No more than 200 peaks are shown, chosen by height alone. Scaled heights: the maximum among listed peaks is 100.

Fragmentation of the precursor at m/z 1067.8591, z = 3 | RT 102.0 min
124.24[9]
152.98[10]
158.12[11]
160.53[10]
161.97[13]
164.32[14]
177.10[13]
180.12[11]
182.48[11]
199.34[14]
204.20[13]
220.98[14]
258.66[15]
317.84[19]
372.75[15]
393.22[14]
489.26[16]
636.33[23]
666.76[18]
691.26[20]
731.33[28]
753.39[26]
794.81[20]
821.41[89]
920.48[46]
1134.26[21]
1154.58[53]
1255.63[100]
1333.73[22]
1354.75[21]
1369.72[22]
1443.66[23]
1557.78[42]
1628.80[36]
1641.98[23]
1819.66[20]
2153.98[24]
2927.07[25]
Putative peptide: LTIGSPAMATGGMGDTLAGMITSFVGQFDNLK (0.60)
Observed mass: 3200.555 Da
Ions assigned:
- 489.26: y4
- 636.33: y5
- 753.39: b8-H2O
- 821.41: y7
- 920.48: y8
- 1154.58: y10
- 1255.63: y11
- 1443.66: b16-H2O

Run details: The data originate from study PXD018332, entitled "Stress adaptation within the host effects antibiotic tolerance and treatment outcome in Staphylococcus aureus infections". Sample: Staphylococcus aureus. Experimental condition: extract: insoluble protein fraction, trypsin digest. The protease here was trypsin. Acquisition instrument: Q Exactive.